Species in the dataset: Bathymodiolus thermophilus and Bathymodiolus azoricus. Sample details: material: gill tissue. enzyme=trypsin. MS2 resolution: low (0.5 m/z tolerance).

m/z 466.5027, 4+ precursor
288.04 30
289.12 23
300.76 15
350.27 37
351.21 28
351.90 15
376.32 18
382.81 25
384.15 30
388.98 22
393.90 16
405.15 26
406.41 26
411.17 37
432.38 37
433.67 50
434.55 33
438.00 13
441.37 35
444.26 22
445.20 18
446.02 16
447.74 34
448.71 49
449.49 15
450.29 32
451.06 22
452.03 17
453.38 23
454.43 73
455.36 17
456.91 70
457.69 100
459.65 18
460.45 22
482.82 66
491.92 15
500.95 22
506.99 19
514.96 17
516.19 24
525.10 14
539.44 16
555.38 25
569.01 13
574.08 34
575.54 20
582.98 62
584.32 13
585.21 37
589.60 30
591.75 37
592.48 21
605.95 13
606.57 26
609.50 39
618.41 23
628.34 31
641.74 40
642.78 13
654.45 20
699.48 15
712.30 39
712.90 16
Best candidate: NRIPFASLTPLHPDER
Posterior probability: 0.99
PTMs: none
Molecular formula: C83H131N25O24
Neutral mass: 1861.982 Da
Peak annotations: 482.82 y8++ | 582.98 y10++ | 350.27 b6++ | 450.29 b8++ or b12+++ | 628.34 b5+ | 384.15 b3+ | 516.19 y4+ | 618.41 y11++ | 500.95 b9++ | 393.90 b7++ | 539.44 y9++ | 699.48 b6+ | 605.95 b11++